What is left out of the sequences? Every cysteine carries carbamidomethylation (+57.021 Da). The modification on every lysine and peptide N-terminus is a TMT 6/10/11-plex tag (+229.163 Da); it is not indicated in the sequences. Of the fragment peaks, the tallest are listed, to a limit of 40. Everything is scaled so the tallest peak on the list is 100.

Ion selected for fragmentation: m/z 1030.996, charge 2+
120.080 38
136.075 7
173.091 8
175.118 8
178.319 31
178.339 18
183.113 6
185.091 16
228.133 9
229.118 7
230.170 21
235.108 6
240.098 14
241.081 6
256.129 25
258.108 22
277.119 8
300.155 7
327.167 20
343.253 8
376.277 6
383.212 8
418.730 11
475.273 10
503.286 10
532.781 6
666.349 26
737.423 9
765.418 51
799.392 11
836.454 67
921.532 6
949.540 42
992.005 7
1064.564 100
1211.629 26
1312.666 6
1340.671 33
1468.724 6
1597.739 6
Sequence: LCYVALDFEQEMATAA (high)
Formula: C88[13C]4H142N19[15N]O29S2
Monoisotopic mass: 2059.9798 Da
Matched intensity: 70%
Bond coverage: 10 of 15
Neutral mass: 2059.977 Da
Peptide ends: one end was not made by the enzyme
Stretches of unproven order: E11-A16
Fragment assignments: 120.08 (Imm-F), 136.08 (Imm-Y), 173.09 (int AT), 229.12 (int LD), 230.17 (intact tag), 240.10 (int EQ-H2O), 258.11 (int EQ), 277.12 (int FE), 300.16 (int ALD), 343.25 (b1), 503.29 (b2), 666.35 (b3), 737.42 (a4), 765.42 (b4), 836.45 (b5), 949.54 (b6), 1064.56 (b7), 1211.63 (b8), 1340.67 (b9), 1468.72 (b10)

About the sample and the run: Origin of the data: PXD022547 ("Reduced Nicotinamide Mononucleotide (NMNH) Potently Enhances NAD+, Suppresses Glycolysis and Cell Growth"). The analysed material came from Homo sapiens. Sample details: material: cultured cells. Proteins were subjected to digestion with trypsin. Fragmentation by HCD; spectra measured on Orbitrap Fusion Lumos.